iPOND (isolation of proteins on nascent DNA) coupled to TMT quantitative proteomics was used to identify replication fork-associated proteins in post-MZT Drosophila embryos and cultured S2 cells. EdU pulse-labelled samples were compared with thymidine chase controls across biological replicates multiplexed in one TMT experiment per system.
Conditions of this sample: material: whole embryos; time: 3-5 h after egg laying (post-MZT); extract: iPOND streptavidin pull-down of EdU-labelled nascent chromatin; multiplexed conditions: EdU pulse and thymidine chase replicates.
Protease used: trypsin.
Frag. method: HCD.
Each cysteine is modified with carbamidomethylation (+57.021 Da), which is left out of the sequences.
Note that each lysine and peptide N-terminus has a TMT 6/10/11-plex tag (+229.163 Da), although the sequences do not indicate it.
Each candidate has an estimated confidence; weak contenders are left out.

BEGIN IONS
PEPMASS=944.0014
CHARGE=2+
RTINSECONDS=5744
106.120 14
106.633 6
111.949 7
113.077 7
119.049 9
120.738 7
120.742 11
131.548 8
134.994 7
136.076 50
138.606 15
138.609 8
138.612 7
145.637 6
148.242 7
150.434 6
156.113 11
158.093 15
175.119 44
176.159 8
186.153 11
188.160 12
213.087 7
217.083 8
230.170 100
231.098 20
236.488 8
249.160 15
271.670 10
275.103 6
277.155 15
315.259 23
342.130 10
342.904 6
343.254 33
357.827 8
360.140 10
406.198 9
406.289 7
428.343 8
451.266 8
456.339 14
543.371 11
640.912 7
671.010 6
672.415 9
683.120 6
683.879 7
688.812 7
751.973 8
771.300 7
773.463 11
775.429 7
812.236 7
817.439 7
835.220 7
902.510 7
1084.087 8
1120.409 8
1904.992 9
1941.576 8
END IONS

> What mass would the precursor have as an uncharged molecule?
Applying (m/z − 1.00728) × 2 yields 1885.988 Da.

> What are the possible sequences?
LLSETEEYIEYLR, very strong

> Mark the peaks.
136.08,Imm-Y
158.09,y1-NH3
175.12,y1
230.17,intact tag
315.26,a1
342.13,internal ETE-H2O
343.25,b1
360.14,internal ETE
406.20,internal EYI
428.34,a2
451.27,y3
456.34,b2
543.37,b3
672.42,b4
773.46,b5
902.51,b6

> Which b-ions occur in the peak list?
b1, b2, b3, b4, b5 and b6.

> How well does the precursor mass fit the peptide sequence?
Expected m/z 944.0011; deviation +0.3 ppm.

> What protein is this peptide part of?
Protein charlatan (chn, Q7YU81), residues 1021 to 1033 (shared; other genes: 1).